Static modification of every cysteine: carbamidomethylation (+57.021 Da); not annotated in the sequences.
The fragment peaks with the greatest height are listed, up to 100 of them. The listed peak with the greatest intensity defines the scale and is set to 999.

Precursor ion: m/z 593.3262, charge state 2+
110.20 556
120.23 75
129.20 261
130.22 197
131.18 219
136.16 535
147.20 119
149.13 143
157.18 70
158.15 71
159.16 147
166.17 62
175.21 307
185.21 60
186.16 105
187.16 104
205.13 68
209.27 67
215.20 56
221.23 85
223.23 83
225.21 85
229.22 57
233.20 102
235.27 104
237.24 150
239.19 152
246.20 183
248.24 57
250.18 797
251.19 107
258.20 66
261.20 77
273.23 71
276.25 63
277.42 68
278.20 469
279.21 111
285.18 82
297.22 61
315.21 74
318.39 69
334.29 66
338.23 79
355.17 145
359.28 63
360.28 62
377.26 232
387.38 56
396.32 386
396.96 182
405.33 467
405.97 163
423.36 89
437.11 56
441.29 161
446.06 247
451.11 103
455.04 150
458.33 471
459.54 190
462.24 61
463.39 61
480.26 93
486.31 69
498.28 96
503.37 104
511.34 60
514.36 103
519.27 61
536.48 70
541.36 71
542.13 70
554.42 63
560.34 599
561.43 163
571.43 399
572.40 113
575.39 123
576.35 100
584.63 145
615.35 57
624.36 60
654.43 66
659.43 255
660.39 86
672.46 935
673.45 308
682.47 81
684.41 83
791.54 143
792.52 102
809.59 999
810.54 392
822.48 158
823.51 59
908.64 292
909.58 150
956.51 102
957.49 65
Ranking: {"NYVHTLPSVR": 0.99}
Modifications: none
Chemical formula: C53H84N16O15
Precursor error: +6.4 ppm
Bond coverage: 7 of 9
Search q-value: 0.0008
From protein: REH2 DRSM domain-containing protein (Tb03.26J7.370, Q580M1)
Protein positions: 719-728
Species: Trypanosoma brucei
Measured neutral mass: 1184.638 Da
Fragment annotation: 110.20 [immonium H] | 136.16 [immonium Y] | 157.18 [y1-H2O] | 158.15 [y1-NH3] | 175.21 [y1] | 250.18 [a2] | 261.20 [b2-NH3] | 278.20 [b2] | 359.28 [b3-H2O] | 377.26 [b3] | 405.33 [y7 2+] | 441.29 [y4-NH3] | 455.04 [y8 2+] | 458.33 [y4] | 486.31 [a4] | 514.36 [b4] | 536.48 [y9 2+] | 554.42 [y5-NH3] | 571.43 [y5] | 572.40 [y5 isotope] | 584.63 [precursor-H2O 2+] | 615.35 [b5] | 654.43 [y6-H2O] | 672.46 [y6] | 673.45 [y6 isotope] | 791.54 [y7-H2O] | 809.59 [y7] | 810.54 [y7 isotope] | 908.64 [y8] | 909.58 [y8 isotope]

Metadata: Taxonomy: Trypanosoma brucei. Recorded for this sample: strain: procyclic form 29-13; material: mitochondrial extract; extract: streptavidin pulldown of biotinylated proteins; genotype: RESC8-TurboID, RESC14 RNAi. Digestion enzyme: trypsin. Instrument = Orbitrap Fusion Lumos; fragmentation = HCD. Low-resolution MS/MS; allow 0.5 m/z on fragment masses.